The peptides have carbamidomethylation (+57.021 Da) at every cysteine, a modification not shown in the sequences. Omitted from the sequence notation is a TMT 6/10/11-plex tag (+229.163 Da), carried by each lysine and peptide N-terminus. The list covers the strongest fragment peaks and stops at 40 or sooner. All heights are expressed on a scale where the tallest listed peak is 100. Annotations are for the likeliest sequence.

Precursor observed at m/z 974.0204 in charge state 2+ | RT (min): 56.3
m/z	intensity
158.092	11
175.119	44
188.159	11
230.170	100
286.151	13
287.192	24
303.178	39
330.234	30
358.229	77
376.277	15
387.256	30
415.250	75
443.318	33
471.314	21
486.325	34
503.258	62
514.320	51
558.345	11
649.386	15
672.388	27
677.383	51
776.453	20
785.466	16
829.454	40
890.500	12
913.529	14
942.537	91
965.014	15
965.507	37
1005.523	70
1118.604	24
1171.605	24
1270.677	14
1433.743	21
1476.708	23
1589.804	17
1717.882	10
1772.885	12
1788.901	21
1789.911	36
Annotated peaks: 158.092 y1-NH3, 175.119 y1, 230.170 tag ion, 287.192 b1, 387.256 a2, 415.250 b2, 486.325 a3, 514.320 b3, 649.386 a4, 677.383 b4, 776.453 b5, 829.454 y8, 890.500 b6, 942.537 y9, 965.014 precursor-H2O^2+, 965.507 precursor-NH3^2+, 1005.523 b7, 1118.604 b8, 1171.605 y11, 1270.677 y12, 1433.743 y13
Best candidate: GQVYVNDLPVNSGVTR [0.90]
Modified residues: only the fixed ones | Chemical formula: C82[13C]4H140N23[15N]O27 | Precursor mass error: -8.3 ppm | Explained intensity: 62% | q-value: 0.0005 | Neutral mass: 1946.026 Da | Residues the ladder does not order: P9-T15
Probably mixed in: QISNLQQSISDAEQR, charge 2, m/z 973.51; its peaks: 303.178 y2, 471.314 b2, 503.258 y4, 558.345 b3, 672.388 b4, 913.529 b6

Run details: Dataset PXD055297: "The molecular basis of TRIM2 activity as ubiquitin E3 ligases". Species in the dataset: Homo sapiens and Mus musculus. Enzymatic digestion was performed using trypsin. Ions fragmented via HCD.